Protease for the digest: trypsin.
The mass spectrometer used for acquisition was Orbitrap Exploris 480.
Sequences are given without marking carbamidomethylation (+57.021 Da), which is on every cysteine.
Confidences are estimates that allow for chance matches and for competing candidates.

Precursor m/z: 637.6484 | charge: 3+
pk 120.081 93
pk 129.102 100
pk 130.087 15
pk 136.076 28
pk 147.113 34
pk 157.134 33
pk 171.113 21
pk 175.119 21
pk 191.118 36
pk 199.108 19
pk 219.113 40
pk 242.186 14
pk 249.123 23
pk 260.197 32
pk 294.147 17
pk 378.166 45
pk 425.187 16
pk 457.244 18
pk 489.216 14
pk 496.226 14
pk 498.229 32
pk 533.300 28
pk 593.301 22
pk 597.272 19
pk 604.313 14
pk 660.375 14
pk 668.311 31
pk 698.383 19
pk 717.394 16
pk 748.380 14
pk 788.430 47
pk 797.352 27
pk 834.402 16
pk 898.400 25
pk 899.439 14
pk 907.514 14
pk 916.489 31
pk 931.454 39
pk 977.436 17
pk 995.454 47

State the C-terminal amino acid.
Lysine (K).

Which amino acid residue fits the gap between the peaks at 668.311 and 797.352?
The gap is 129.041, which matches glutamate (E), residue mass 129.043.

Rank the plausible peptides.
FALKAEGAQPTEATAMM(ox)K
Confidence in the match: probable, 90%
Competing matches: FALKAEGAQPTEATAM(ox)MK - unlikely, 5%
Positional isomers that this scan does not fully resolve.

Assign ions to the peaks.
* 120.081 = imm(F)
* 129.102 = y1-18
* 130.087 = y1-17
* 147.113 = y1
* 171.113 = PT-28 internal
* 191.118 = a2
* 199.108 = PT internal
* 219.113 = b2
* 242.186 = LK internal
* 294.147 = y2
* 425.187 = y3
* 496.226 = y4
* 498.229 = y9^2
* 597.272 = y5
* 604.313 = y6-64
* 660.375 = b6
* 668.311 = y6
* 717.394 = b7
* 788.430 = b8
* 797.352 = y7
* 834.402 = y8-64
* 898.400 = y8
* 916.489 = b9
* 931.454 = y9-64
* 977.436 = y9-18
* 995.454 = y9

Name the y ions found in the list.
y1, y2, y3, y4, y5, y6, y7, y8 and y9.